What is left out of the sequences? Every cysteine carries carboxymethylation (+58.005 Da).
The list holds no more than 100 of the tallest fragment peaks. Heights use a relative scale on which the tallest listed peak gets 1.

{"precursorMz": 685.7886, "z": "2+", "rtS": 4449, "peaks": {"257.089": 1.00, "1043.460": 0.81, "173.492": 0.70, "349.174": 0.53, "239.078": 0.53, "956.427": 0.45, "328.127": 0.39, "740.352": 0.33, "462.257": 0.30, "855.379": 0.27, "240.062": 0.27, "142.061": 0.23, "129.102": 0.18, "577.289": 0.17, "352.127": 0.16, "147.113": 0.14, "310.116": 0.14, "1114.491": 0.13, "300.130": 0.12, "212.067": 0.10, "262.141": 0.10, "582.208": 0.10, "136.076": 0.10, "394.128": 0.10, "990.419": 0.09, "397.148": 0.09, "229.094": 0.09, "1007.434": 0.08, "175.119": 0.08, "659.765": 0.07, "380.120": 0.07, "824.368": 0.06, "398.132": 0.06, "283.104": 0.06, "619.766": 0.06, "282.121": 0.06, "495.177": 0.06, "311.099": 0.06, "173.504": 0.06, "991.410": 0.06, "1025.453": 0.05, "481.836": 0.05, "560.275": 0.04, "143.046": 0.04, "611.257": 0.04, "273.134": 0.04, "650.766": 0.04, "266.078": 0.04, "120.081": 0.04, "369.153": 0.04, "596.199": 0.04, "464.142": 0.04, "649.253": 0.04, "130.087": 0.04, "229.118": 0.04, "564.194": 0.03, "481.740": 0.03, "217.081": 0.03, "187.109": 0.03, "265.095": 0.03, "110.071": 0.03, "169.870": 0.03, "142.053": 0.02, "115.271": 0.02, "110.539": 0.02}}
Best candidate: [+27.9949]-NNASTDYDLSDK (75%); else another sequence or form (25%)
Measured neutral mass: 1369.563 Da
Ions assigned: 147.113 is y1 | 262.141 is y2 | 349.174 is y3 | 462.257 is y4 | 577.289 is y5 | 740.352 is y6 | 855.379 is y7 | 956.427 is y8 | 1043.460 is y9 | 1114.491 is y10 | 143.046 is b1 | 257.089 is b2 | 328.127 is b3 | 129.102 is y1-H2O | 130.087 is y1-NH3 | 1025.453 is y9-H2O | 239.078 is b2-H2O | 240.062 is b2-NH3 | 310.116 is b3-H2O | 311.099 is b3-NH3 | 397.148 is b4-H2O | 398.132 is b4-NH3 | 229.094 is a2 | 300.130 is a3 | 217.081 is internal TD | 229.118 is internal DL | 394.128 is internal DYD | 495.177 is internal TDYD | 136.076 is imm(Y)

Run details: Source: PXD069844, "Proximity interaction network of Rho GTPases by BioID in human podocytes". The origin of the sample is Homo sapiens. Doxycycline-induced BirA-Rho GTPase, 50 uM biotin 16 h, RIPA lysis, streptavidin pulldown, gel stacking band, trypsin digestion, nanoLC 3 h gradient, Orbitrap Fusion HCD, Mascot search. Experimental condition: material: immortalized podocytes, streptavidin pulldown; treatment: BioID bait Cdc42; genotype: wild type. The digest was prepared with trypsin. MS/MS acquired on Orbitrap Fusion.